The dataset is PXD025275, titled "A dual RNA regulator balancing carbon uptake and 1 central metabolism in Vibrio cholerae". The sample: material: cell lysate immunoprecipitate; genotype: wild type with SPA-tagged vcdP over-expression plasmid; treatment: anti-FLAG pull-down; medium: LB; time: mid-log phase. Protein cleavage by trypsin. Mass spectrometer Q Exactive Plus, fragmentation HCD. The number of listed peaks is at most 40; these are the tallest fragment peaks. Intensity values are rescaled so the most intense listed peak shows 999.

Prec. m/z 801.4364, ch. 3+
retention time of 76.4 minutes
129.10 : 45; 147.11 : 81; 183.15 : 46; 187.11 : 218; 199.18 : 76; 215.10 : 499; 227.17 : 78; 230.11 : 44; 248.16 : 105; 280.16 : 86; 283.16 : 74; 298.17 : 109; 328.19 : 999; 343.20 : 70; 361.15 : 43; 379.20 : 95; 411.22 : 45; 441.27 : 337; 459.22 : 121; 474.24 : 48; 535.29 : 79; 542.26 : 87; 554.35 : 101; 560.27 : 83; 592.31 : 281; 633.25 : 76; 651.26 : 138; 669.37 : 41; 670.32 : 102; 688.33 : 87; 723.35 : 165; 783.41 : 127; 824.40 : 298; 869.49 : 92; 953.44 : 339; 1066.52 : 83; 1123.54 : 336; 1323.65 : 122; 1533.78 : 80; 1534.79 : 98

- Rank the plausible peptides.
  DVLLLDVTPLSLGIETMGGVMTK
Reliability: near certain

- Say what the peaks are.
    129.10 y(1)-H2O
  147.11 y(1)
  187.11 a(2)
  199.18 int LL-CO
  215.10 b(2)
  227.17 int LL
  248.16 y(2)
  280.16 int VTP-H2O
  298.17 int VTP
  328.19 b(3)
  379.20 y(3)
  441.27 b(4)
  535.29 y(5)
  554.35 b(5)
  592.31 y(6)
  669.37 b(6)
  723.35 y(7)
  824.40 y(8)
  869.49 b(8)
  953.44 y(9)
  1066.52 y(10)
  1123.54 y(11)
  1323.65 y(13)
  1533.78 y(15)
  1534.79 y(15) isotope

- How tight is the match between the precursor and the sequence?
  The calculated value is m/z 801.4356, and the resulting error is +1.1 ppm.

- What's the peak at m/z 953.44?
  What appears at m/z 953.44 is y(9), namely the last 9 residues (ETMGGVMTK), charge 1+.

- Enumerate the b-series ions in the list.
  b2, b3, b4, b5, b6 and b8.

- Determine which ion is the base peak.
  m/z 328.19: b(3), the first 3 residues (DVL), charge 1+.